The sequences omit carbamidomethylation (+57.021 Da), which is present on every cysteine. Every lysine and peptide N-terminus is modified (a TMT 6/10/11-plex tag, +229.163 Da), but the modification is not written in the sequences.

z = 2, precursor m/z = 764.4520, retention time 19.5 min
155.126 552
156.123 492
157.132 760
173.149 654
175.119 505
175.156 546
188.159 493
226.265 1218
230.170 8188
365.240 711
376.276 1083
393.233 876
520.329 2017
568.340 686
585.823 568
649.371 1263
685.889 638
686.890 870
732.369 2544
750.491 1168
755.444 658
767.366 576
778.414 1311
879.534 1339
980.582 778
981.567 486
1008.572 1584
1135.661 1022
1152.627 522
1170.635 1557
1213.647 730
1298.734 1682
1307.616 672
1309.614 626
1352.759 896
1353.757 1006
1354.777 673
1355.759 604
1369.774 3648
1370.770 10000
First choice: YKEEGSK - 99%
Modifications: only the fixed ones
Molecular formula: C60[13C]12H117N12[15N]3O20
Precursor mass error: -1.2 ppm
Share of listed intensity explained: 39%
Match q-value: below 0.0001
Protein's organism: Homo sapiens
Residues the ladder does not order: G5-S6
Marked peaks:
155.126 552 "unknown"
156.123 492 "unknown"
157.132 760 "unknown"
173.149 654 "unknown"
175.119 505 "unknown"
175.156 546 "unknown"
188.159 493 "unknown"
226.265 1218 "unknown"
230.170 8188 "tag ion"
365.240 711 "a1+"
376.276 1083 "y1+"
393.233 876 "b1+"
520.329 2017 "y3+"
568.340 686 "y6++"
585.823 568 "unknown"
649.371 1263 "y4+"
685.889 638 "unknown"
686.890 870 "unknown"
732.369 2544 "unknown"
750.491 1168 "b2+"
755.444 658 "parent-H2O++"
767.366 576 "unknown"
778.414 1311 "y5+"
879.534 1339 "b3+"
980.582 778 "a4+"
981.567 486 "unknown"
1008.572 1584 "b4+"
1135.661 1022 "unknown"
1152.627 522 "b6+"
1170.635 1557 "unknown"
1213.647 730 "unknown"
1298.734 1682 "unknown"
1307.616 672 "unknown"
1309.614 626 "unknown"
1352.759 896 "unknown"
1353.757 1006 "unknown"
1354.777 673 "unknown"
1355.759 604 "unknown"
1369.774 3648 "unknown"
1370.770 10000 "unknown"

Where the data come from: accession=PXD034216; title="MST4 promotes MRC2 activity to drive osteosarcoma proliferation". Organism(s): Homo sapiens. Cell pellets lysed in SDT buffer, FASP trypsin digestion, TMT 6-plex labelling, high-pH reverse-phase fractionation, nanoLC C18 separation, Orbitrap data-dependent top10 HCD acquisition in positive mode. Digestion: trypsin. Fragmentation: HCD; instrument: Orbitrap Fusion.